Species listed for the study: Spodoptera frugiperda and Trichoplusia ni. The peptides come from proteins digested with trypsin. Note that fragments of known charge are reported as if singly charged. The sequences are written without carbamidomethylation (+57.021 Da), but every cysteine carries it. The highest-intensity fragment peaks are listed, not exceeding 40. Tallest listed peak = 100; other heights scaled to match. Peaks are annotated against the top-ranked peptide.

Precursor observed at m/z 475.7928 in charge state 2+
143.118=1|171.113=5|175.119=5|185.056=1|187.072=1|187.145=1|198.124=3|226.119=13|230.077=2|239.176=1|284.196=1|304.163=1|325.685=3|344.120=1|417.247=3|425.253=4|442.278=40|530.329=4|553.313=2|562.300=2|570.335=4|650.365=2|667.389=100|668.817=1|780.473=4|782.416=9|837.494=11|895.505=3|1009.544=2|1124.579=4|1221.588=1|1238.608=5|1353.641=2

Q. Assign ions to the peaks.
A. 175.119 -> y1 +R, 442.278 -> y4 +PGL, 570.335 -> y5 +Q, 667.389 -> y6 +P, 780.473 -> y7 +L, 837.494 -> y8 +G, 171.113 -> b2 +LG, 284.196 -> b3 +L, 425.253 -> y4-NH3, 553.313 -> y5-NH3, 650.365 -> y6-NH3, 325.685 -> y6-NH3++, 143.118 -> a2, 198.124 -> PQ-CO internal, 226.119 -> PQ internal

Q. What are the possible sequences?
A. LGLPQPGLR [very high, 99%]

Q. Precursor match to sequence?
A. The calculated m/z equals 475.7927; accordingly, the error equals +0.2 ppm.

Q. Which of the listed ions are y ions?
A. y1, y4, y5, y6, y7 and y8.

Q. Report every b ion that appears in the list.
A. b2 and b3.